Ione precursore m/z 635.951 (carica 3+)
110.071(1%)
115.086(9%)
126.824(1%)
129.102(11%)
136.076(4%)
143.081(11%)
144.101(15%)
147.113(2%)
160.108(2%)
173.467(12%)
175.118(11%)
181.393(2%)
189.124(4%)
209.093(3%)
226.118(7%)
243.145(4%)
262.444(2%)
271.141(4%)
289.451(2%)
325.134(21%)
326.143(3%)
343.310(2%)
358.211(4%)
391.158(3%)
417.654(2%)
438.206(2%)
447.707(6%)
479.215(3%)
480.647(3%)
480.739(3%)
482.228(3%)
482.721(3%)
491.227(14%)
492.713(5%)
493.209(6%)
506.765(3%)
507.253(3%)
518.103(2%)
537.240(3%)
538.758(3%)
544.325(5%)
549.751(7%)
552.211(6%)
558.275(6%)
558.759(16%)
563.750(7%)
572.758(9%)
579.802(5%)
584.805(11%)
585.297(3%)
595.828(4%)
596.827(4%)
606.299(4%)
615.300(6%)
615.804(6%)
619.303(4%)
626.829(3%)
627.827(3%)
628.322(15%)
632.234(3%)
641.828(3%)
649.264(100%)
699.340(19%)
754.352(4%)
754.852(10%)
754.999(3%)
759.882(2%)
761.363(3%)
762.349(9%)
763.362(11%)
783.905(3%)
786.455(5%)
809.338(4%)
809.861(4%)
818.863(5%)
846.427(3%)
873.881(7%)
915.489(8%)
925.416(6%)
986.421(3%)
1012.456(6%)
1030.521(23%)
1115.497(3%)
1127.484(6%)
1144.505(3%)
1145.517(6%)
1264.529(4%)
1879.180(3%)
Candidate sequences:
1. AAQENKHDSYIPC[+58.0055]SER 0.99
Elemental formula: C78H120N24O30S | Theoretical neutral mass: 1904.8323 Da | Matched intensity: 43% | Backbone bonds with an ion: 10 of 15 | Taxon: Homo sapiens | Precursor neutral mass: 1904.831 Da
Assignments: {"immonium H": 110.071, "a2": 115.086, "immonium Y": 136.076, "b2": 143.081, "y1": 175.118, "a3": 243.145, "b3": 271.141, "y5^2": 325.134, "b8^2": 447.707, "int DSYI": 479.215, "b9^2": 491.227, "y4": 552.211, "b10-H2O^2": 563.750, "b10^2": 572.758, "y5-NH3": 632.234, "y5": 649.264, "b7-H2O": 761.363, "y6": 762.349, "y14-NH3^2": 873.881, "y7": 925.416, "y8": 1012.456, "y9": 1127.484, "b10": 1144.505, "y10": 1264.529}

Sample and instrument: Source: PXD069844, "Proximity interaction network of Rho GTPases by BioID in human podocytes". The sample derives from Homo sapiens. Experimental condition: material: immortalized podocytes, streptavidin pulldown; treatment: BioID bait Rac1; genotype: nucleotide-free mutant. Digestion enzyme: trypsin. Spectrometer: Orbitrap Fusion.